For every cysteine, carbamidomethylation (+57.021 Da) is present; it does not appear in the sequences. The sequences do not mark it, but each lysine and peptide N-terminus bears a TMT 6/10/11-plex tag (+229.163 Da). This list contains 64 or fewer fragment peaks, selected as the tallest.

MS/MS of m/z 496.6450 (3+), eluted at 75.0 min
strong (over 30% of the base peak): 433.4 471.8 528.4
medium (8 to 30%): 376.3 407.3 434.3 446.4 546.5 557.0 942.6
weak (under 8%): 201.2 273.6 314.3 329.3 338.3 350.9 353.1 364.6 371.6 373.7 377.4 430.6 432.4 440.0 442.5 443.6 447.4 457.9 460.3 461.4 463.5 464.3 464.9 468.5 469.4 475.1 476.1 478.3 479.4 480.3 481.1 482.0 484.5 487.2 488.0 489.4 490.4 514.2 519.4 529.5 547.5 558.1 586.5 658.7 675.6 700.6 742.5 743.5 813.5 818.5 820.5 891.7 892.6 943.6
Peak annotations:
376.3: y1
433.4: y2
546.5: y3
675.6: y4
338.3: y4++
742.5: b5
813.5: b6
407.3: b6++
942.6: b7
471.8: b7++
557.0: b9++
528.4: b8++ or y3-H2O
377.4: y1 isotope
434.3: y2 isotope
547.5: y3 isotope
743.5: b5 isotope
943.6: b7 isotope
Suggested sequence: TIQGLAELGK
Est. probability: 99%
Theoretical neutral mass: 1486.9125 Da
Precursor error: +0.5 ppm
Intensity explained: 78%
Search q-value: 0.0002
Measured neutral mass: 1486.913 Da

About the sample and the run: Sample organism: Synechococcus elongatus PCC 7942 = FACHB-805. Experimental condition: strain: PCC 7942; time: dusk; extract: insoluble pellet fraction. The digest was prepared with trypsin. Instrument: Orbitrap Fusion Lumos; fragmentation: CID. MS2 resolution: low (0.5 m/z tolerance).